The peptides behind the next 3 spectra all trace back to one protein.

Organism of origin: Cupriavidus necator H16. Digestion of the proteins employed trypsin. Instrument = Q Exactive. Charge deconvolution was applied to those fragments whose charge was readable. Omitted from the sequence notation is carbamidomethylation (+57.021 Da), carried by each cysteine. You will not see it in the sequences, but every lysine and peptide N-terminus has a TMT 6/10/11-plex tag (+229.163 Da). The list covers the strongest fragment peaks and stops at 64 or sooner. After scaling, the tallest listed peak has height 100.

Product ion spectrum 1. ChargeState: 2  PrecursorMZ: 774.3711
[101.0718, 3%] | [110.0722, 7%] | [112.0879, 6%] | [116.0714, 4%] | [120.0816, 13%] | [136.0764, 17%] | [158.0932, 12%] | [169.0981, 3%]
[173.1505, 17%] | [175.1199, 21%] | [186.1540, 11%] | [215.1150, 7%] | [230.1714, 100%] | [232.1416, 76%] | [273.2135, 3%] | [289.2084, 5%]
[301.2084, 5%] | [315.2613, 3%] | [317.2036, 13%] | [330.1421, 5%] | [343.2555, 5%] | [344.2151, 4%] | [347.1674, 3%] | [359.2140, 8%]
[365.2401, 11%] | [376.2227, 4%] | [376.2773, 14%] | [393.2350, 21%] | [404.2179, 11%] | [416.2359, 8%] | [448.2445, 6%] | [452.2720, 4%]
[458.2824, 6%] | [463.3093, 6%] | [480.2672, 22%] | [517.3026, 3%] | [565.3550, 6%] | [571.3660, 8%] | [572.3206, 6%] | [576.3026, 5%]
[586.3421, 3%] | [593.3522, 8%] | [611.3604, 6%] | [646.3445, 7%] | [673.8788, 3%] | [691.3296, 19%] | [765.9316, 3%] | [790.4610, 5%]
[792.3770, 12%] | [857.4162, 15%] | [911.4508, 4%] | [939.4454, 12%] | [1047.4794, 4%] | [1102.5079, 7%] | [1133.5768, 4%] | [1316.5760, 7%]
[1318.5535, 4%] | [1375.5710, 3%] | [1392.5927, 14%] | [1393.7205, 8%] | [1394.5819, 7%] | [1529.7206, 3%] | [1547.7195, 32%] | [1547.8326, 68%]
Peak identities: 175.12 is y1 +R | 232.14 is y2 +G | 347.17 is y3 +D | 857.42 is y7 | 317.20 is b1 +S | 448.24 is b2 +M | 576.30 is b3 +Q | 691.33 is b4 +D | 792.38 is b5 +T | 939.45 is b6 +F | 1102.51 is b7 +Y | 158.09 is y1-NH3 | 215.12 is y2-NH3 | 330.14 is y3-NH3 | 289.21 is a1 | 911.45 is a6 | 101.07 is Imm-Q | 112.09 is Imm-R-NH3 | 120.08 is Imm-F | 136.08 is Imm-Y | 230.17 is cleaved tag
Sequence: SMQDTFYVDGR, secure, 99%

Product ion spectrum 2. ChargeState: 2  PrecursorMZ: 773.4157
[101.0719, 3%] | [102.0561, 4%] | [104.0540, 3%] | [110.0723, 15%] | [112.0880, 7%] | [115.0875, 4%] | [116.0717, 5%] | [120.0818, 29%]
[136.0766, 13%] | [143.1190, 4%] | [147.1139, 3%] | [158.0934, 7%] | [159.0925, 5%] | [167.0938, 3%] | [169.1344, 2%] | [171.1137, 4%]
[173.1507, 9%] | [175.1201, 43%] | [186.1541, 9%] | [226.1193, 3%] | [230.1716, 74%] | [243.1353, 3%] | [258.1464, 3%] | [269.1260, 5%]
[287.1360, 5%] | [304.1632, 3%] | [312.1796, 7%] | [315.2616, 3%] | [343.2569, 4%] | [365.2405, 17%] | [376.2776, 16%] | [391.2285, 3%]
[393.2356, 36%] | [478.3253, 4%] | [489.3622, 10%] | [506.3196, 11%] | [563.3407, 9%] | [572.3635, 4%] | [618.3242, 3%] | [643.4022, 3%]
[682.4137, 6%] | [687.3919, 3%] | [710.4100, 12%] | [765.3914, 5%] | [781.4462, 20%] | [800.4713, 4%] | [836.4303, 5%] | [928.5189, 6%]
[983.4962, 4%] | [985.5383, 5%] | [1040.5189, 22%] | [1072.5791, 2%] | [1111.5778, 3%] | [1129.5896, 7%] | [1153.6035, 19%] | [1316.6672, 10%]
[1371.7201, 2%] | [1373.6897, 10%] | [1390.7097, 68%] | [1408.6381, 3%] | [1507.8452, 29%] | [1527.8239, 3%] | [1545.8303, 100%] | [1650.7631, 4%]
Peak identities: 175.12 is y1 +R | 304.16 is y2 +E | 618.32 is y6 | 765.39 is y7 +F | 836.43 is y8 +A | 983.50 is y9 +F | 1040.52 is y10 +G | 1153.60 is y11 +I | 393.24 is b1 +Y | 506.32 is b2 +I | 563.34 is b3 +G | 710.41 is b4 +F | 781.45 is b5 +A | 928.52 is b6 +F | 985.54 is b7 +G | 1072.58 is b8 +S | 1129.59 is b9 +G | 1371.72 is b11 +LE | 158.09 is y1-NH3 | 287.14 is y2-NH3 | 1111.58 is b9-H2O | 365.24 is a1 | 478.33 is a2 | 682.41 is a4 | 1545.83 is parent | 258.15 is int SGL | 102.06 is Imm-E | 112.09 is Imm-R-NH3 | 120.08 is Imm-F | 136.08 is Imm-Y | 230.17 is cleaved tag
Sequence: YIGFAFGSGLER, secure, 99%

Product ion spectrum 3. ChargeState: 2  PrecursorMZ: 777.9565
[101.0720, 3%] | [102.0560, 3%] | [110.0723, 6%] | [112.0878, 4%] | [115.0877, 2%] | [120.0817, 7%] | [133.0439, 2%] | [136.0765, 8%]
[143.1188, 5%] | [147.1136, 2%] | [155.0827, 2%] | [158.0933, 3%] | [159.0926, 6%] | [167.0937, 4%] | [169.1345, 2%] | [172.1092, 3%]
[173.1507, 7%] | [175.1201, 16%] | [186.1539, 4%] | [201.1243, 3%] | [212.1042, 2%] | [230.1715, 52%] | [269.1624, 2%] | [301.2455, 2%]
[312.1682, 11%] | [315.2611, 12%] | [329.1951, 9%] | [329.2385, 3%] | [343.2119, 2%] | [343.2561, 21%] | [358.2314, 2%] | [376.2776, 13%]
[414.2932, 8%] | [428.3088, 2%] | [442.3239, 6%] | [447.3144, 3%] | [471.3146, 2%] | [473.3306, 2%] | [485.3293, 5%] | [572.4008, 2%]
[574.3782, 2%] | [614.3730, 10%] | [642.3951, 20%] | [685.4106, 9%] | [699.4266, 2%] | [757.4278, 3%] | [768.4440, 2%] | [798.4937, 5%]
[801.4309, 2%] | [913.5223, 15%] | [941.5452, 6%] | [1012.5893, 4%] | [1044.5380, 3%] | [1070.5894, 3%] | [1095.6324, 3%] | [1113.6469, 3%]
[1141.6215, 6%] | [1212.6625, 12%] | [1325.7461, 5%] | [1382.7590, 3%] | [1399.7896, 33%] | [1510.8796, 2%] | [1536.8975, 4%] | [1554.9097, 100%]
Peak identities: 175.12 is y1 +R | 329.20 is y3 +PG | 642.40 is y6 +VTL | 757.43 is y7 +D | 941.55 is y9 +AI | 1070.59 is y10 +E | 1141.62 is y11 +A | 1212.66 is y12 +A | 343.26 is b1 +L | 414.29 is b2 +A | 485.33 is b3 +A | 614.37 is b4 +E | 685.41 is b5 +A | 798.49 is b6 +I | 913.52 is b7 +D | 1012.59 is b8 +V | 1113.65 is b9 +T | 158.09 is y1-NH3 | 312.17 is y3-NH3 | 1095.63 is b9-H2O | 315.26 is a1 | 1554.91 is parent | 102.06 is Imm-E | 112.09 is Imm-R-NH3 | 230.17 is cleaved tag
Sequence: LAAEAIDVTLPGR, secure, 99%

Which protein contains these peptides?
Phenylalanine--tRNA ligase alpha subunit (pheS, Q0KBY9).

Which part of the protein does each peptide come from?
LAAEAIDVTLPGR (88-100), SMQDTFYVDGR (154-164), YIGFAFGSGLER (306-317).

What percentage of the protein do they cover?
Coverage by residue: 36 of 343 (10%).